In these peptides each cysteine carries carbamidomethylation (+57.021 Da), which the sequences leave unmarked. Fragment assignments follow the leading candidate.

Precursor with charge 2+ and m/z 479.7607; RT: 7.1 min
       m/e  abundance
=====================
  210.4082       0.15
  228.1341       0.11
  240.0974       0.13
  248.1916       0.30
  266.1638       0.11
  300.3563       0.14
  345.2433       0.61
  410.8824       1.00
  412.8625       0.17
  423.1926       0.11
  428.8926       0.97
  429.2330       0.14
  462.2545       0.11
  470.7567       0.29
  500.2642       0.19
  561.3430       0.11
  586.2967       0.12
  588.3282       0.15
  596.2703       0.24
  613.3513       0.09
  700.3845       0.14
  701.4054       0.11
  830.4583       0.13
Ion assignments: 248.1916: y2, 345.2433: y3, 588.3282: y5, 701.4054: y6, 830.4583: y7, 240.0974: b2-18, 596.2703: b5-18, 470.7567: prec-18^2+
Best match: QELNEPPK(+4)
Assignment confidence: near certain, 99%
Close rivals: n/a
Chemical formula: C41H63[2H]4N11O15; Precursor mass error: -0.1 ppm; Bonds covered: 5 of 7; Taxon: Homo sapiens; Neutral mass: 957.507 Da; Residues whose order the peaks leave open: N4-E5, P7-K8

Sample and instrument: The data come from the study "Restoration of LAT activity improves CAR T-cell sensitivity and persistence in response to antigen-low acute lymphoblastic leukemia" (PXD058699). The sample was taken from Homo sapiens. Conditions of this sample: strain: Jurkat (CD22BBz CAR clone) co-incubated with NALM6; material: cells; time: 15 min co-incubation; extract: phosphopeptides (TiO2 and Fe-NTA enrichment); fraction: high pH fraction 6. The enzyme used for digestion was trypsin. Setup: Q Exactive HF-X, HCD.